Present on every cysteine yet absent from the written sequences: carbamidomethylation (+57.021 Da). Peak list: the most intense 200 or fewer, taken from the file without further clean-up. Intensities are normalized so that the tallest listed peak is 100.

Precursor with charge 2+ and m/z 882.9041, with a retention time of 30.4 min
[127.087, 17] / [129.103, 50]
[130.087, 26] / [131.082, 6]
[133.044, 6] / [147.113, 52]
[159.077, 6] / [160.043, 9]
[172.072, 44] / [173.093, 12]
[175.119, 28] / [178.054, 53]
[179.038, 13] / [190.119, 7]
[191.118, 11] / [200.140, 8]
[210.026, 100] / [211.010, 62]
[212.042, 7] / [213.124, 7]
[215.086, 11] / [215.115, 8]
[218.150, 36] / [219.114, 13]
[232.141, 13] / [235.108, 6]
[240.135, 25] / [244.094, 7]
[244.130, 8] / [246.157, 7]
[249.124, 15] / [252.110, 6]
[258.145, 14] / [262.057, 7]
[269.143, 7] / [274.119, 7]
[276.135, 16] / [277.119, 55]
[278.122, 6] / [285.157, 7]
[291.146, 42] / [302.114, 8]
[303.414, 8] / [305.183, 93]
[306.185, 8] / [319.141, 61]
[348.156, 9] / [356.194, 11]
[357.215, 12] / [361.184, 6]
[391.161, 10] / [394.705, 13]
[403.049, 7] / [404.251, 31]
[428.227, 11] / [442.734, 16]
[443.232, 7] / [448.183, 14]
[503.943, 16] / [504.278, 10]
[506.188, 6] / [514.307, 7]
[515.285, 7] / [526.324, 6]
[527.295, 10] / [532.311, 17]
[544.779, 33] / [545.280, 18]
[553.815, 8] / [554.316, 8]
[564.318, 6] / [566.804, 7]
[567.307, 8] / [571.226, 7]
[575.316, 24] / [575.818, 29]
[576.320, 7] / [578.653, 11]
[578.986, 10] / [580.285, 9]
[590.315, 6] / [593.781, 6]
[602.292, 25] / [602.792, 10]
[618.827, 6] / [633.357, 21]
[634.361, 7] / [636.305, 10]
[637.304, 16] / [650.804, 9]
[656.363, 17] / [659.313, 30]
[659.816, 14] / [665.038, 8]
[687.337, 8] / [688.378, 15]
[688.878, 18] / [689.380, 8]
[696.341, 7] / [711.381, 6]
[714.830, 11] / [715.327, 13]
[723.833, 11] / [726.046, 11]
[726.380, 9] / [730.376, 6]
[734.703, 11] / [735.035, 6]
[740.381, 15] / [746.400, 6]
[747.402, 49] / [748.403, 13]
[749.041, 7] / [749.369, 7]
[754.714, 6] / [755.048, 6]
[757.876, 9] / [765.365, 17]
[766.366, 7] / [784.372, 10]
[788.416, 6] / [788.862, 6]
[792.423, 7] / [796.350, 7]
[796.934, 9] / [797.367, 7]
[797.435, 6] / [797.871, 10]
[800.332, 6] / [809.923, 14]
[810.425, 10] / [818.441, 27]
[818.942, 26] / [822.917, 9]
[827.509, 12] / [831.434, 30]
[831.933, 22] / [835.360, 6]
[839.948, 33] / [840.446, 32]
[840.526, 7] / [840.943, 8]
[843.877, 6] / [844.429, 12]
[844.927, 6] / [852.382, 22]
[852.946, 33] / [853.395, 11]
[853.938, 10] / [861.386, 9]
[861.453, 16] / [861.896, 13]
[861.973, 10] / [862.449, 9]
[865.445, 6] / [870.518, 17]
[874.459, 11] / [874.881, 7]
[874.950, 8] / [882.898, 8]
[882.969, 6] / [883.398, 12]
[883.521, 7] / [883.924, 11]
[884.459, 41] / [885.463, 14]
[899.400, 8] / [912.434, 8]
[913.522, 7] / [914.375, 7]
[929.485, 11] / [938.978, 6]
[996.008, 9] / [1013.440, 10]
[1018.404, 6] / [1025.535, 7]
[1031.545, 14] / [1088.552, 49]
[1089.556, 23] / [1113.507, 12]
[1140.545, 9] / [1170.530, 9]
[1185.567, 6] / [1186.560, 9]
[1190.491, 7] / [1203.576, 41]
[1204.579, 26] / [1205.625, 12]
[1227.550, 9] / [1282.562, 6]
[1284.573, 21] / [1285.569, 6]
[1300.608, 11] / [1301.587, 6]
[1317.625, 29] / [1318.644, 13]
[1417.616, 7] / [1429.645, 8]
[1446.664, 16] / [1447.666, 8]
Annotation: 129.10 = y1-18; 130.09 = y1-17; 147.11 = y1; 172.07 = b2; 200.14 = y2-18; 218.15 = y2; 240.14 = internal VSA-18; 258.15 = internal VSA; 291.15 = a3; 305.18 = y3; 306.19 = y3 iso1; 319.14 = b3; 348.16 = internal AFE; 391.16 = internal FEN; 404.25 = y4; 442.73 = y8^2; 443.23 = y8^2 iso1; 448.18 = b4; 506.19 = internal FEND; 515.29 = y5-17; 532.31 = y5; 544.78 = y10^2; 545.28 = y10^2 iso1; 593.78 = y11-17^2; 602.29 = y11^2; 602.79 = y11^2 iso1; 633.36 = y6; 634.36 = y6 iso1; 650.80 = y12-17^2; 659.31 = y12^2; 659.82 = y12^2 iso1; 714.83 = y13-18^2; 715.33 = y13-17^2; 723.83 = y13^2; 730.38 = y7-17; 747.40 = y7; 748.40 = y7 iso1; 788.86 = y14-17^2; 797.37 = y14^2; 797.87 = y14^2 iso1; 882.90 = prec^2; 883.40 = prec^2 iso1; 1018.40 = b9; 1088.55 = y10; 1089.56 = y10 iso1; 1185.57 = y11-18; 1186.56 = y11-17; 1203.58 = y11; 1204.58 = y11 iso1; 1317.63 = y12; 1429.65 = y13-17; 1446.66 = y13; 1447.67 = y13 iso1
Best hit: [+43.0058]-GAFENDGFHNTQVSAK (prob. 0.90)
PTMs: carbamylation on the N-terminus
Elemental formula: C75H109N23O27
Calculated mass: 1763.7863 Da
Precursor mass error: +4.1 ppm
Intensity explained: 38%
Bond coverage: 13 of 15
Source protein: Putative Vitamin B12 transporter BtuB (NITINOP_2550, A0A0S4L0I7)
Observed mass: 1763.794 Da

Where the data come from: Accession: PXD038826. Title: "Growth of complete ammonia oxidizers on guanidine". Species of origin: Candidatus Nitrospira inopinata. enzyme=trypsin. Tandem mass spectra were obtained on Q Exactive HF by means of HCD fragmentation.